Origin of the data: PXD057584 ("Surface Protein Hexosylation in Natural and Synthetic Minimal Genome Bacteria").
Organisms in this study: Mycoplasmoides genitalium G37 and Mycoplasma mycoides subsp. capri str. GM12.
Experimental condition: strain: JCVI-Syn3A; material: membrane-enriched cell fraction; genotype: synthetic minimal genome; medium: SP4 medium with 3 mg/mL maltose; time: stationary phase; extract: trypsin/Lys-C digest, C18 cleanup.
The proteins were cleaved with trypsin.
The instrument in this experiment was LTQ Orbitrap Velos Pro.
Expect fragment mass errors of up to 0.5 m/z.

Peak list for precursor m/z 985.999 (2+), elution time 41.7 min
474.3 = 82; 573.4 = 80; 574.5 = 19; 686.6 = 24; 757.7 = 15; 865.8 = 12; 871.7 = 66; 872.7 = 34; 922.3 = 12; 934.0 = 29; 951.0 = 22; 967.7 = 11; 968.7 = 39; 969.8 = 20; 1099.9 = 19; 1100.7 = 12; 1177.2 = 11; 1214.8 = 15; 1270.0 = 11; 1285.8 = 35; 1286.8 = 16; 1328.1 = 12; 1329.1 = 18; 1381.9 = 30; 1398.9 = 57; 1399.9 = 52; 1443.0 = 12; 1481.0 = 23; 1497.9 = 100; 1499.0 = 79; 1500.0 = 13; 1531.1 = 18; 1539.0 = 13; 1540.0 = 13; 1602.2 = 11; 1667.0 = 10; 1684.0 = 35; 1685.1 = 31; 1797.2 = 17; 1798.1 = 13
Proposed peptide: [+57.0215]-ALEASDNNIDNAIVWLR
Est. probability: 0.85
Competing matches: none found
Share of listed intensity explained: 74% | Bond coverage: 11 of 16 | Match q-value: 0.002 | Protein: Elongation factor Ts (tsf, P61335) | Order not shown by the fragments: E3-S5, D6-N8, I9-D10
Peaks accounted for: y3 (474.3); y4 (573.4); y4 isotope (574.5); y5 (686.6); y6 (757.7); y15++ (865.8); y7 (871.7); y16++ (922.3); b9-H2O (967.7); y9 (1099.9); b11 (1214.8); b12 (1285.8); b12 isotope (1286.8); b13-NH3 (1381.9); b13 (1398.9); b13 isotope (1399.9); y12 (1443.0); b14 (1497.9); b14 isotope (1499.0); b15-NH3 (1667.0); b15 (1684.0); b15 isotope (1685.1); b16 (1797.2); b16 isotope (1798.1)